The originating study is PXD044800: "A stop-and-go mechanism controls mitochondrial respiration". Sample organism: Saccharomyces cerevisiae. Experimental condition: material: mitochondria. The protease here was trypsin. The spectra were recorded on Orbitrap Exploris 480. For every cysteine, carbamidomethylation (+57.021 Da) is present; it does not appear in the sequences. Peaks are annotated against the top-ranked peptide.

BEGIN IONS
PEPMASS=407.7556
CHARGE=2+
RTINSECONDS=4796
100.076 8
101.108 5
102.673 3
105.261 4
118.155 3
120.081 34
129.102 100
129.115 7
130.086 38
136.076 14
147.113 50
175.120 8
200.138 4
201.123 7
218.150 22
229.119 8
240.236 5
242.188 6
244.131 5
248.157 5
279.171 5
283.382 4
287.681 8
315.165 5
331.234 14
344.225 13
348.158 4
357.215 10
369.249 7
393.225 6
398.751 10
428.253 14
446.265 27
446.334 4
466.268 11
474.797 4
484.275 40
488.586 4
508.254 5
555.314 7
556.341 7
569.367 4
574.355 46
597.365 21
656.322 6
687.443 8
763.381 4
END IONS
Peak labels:
y1 +K 147.113
y2 +A 218.150
y3 +I 331.234
y4 +D 446.265
y5 +K 574.355
y5++ 287.681
y6 +L 687.443
y6++ 344.225
b3 +(fo)-VLK 369.249
b4 +D 484.275
b5 +I 597.365
y1-H2O 129.102
y1-NH3 130.086
y2-H2O 200.138
y2-NH3 201.123
y4-H2O 428.253
y5-H2O 556.341
y5-NH3++ 279.171
b4-H2O 466.268
a1 100.076
a5 569.367
p-H2O++ 398.751
internal DI 229.119
internal LK 242.188
internal KD 244.131
internal LKD 357.215
immonium K 101.108
Best candidate: (fo)-VLKDIAK
Assignment confidence: fairly high, 90%
Alternatives: nothing close
Cleavages seen: 6 of 6
Organism: Saccharomyces cerevisiae
Measured neutral mass: 813.497 Da
Residues the ladder does not order: none